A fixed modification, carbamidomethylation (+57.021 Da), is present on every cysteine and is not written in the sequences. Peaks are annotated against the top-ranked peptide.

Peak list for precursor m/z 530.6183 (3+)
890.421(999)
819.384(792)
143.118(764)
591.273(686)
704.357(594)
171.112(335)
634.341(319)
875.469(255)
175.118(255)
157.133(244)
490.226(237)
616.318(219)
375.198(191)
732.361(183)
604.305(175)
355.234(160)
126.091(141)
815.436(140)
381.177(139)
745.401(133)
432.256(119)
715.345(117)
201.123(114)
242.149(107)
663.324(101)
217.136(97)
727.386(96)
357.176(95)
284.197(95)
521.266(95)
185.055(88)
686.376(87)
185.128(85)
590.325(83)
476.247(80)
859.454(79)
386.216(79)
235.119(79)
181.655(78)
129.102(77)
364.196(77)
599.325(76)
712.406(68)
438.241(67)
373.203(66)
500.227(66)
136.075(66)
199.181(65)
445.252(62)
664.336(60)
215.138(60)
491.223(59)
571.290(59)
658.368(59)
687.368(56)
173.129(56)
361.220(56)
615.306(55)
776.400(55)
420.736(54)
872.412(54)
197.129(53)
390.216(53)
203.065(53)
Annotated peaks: y(1) at 175.12, y(3) at 361.22, y(4) at 476.25, y(5) at 604.31, y(6) at 732.36, b(5) at 658.37, b(6) at 745.40, b(6)++ at 373.20, b(6)-H2O at 727.39, b(6)-H2O++ at 364.20, b(7)-H2O++ at 420.74, Y immonium at 136.08
Match: YRPQLSIQQDSVR (0.90)
Chemical formula: C68H112N22O22 | Monoisotopic mass: 1588.8322 Da | Intensity explained: 13% | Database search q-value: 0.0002 | Protein match: Probable conserved Mce associated transmembrane protein (Rv0176, O07420) | Position in protein: 234-246 | Observed mass: 1588.833 Da | Order taken from the database: Y1-L5, S11-V12
Probably mixed in: GLADLTDAER (2+, m/z 530.77): b(2) at 171.11, b(3) at 242.15, b(4) at 357.18, y(3) at 375.20, y(4) at 490.23, y(5) at 591.27, y(6) at 704.36, y(7) at 819.38, y(8) at 890.42

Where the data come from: Origin (species): Mycobacterium tuberculosis H37Rv. The peptides come from proteins digested with trypsin. Instrument: Orbitrap Eclipse.